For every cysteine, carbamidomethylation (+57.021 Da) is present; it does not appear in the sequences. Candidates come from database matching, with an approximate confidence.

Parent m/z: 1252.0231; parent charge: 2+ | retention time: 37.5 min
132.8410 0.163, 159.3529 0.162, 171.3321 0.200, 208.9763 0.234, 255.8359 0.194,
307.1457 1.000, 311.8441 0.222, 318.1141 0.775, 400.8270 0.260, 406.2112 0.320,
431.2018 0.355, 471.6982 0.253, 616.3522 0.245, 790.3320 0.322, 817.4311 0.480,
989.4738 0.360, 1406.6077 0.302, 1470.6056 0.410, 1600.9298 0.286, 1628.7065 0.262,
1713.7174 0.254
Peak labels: y_2 at 307.1457, b_3 at 318.1141, y_8 at 817.4311, y_14 at 1470.6056, y_10 at 989.4738, b_4 at 431.2018, b_8 at 790.3320, y_3 at 406.2112, y_14-CH4SO at 1406.6077, y_17 at 1713.7174, y_5 at 616.3522
Rank 1: DAMICAGASGVSSCM(+15.99)GDSGGPLVCK (confidence 90%)
PTMs: oxidation on M15
Monoisotopic mass: 2502.0317 Da
Mass error: -0.0 ppm
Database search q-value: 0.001

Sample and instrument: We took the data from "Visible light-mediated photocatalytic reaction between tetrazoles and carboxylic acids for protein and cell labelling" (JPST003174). Peptides were produced with trypsin as the protease. MS/MS fragmentation: HCD.